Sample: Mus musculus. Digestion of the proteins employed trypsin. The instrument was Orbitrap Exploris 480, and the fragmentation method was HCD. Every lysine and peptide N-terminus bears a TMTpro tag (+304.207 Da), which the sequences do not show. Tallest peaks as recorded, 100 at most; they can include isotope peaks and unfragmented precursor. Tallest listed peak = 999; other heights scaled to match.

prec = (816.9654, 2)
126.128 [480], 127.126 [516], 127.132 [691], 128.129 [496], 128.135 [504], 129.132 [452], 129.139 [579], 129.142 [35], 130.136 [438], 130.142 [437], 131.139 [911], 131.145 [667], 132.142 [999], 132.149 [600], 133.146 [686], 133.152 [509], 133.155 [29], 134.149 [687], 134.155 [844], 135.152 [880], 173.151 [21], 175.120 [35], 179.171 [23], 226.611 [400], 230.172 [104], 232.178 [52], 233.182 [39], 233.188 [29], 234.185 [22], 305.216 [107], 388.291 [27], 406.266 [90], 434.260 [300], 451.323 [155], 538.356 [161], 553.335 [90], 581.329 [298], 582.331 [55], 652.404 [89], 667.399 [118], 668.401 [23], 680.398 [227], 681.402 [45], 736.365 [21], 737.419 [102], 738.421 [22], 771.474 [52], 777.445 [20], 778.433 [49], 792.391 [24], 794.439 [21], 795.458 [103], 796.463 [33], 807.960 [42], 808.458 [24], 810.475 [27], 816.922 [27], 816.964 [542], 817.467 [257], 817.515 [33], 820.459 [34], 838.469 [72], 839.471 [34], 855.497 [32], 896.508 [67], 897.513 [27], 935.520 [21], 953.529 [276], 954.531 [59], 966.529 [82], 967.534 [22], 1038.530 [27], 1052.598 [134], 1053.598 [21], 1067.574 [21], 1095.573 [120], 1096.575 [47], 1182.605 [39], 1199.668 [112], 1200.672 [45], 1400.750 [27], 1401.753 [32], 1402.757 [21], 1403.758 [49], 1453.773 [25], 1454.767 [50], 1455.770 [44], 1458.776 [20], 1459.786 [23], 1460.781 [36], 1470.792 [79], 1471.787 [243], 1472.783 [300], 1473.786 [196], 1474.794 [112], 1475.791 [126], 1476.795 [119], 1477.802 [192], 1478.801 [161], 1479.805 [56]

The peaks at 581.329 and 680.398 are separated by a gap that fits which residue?
Gap of 99.069 observed, consistent with residue mass 99.068 for valine (V).

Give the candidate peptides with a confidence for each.
EFVGTQESK (confidence 99%)

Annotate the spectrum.
y1 +K at 451.323; y2 +S at 538.356; y3 +E at 667.399; y4 +Q at 795.458; y5 +T at 896.508; y6 +G at 953.529; y7 +V at 1052.598; y8 +F at 1199.668; b1 +E at 434.260; b2 +F at 581.329; b3 +V at 680.398; b4 +G at 737.419; b5 +T at 838.469; b6 +Q at 966.529; b7 +E at 1095.573; b8 +S at 1182.605; y4-18 at 777.445; y4-17 at 778.433; y6-18 at 935.520; b5-18 at 820.459; a1 at 406.266; a2 at 553.335; a3 at 652.404; a5 at 810.475; a7 at 1067.574; parent-18(2+) at 807.960; parent(2+) at 816.964; whole tag at 305.216; reporter at 126.128; reporter at 127.126; reporter at 127.132; reporter at 128.129; reporter at 128.135; reporter at 129.132; reporter at 129.139; reporter at 129.142; reporter at 130.136; reporter at 130.142; reporter at 131.139; reporter at 131.145; reporter at 132.142; reporter at 132.149; reporter at 133.146; reporter at 133.152; reporter at 133.155; reporter at 134.149; reporter at 134.155; reporter at 135.152; b2 M+1 at 582.331; y3 M+1 at 668.401; b3 M+1 at 681.402; b4 M+1 at 738.421; y4 M+1 at 796.463; parent-18(2+) M+1 at 808.458; parent(2+) M+1 at 817.467; b5 M+1 at 839.471; y5 M+1 at 897.513; y6 M+1 at 954.531; b6 M+1 at 967.534; y7 M+1 at 1053.598; b7 M+1 at 1096.575; y8 M+1 at 1200.672

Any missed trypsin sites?
It has none.

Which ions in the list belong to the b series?
b1, b2, b3, b4, b5, b6, b7 and b8.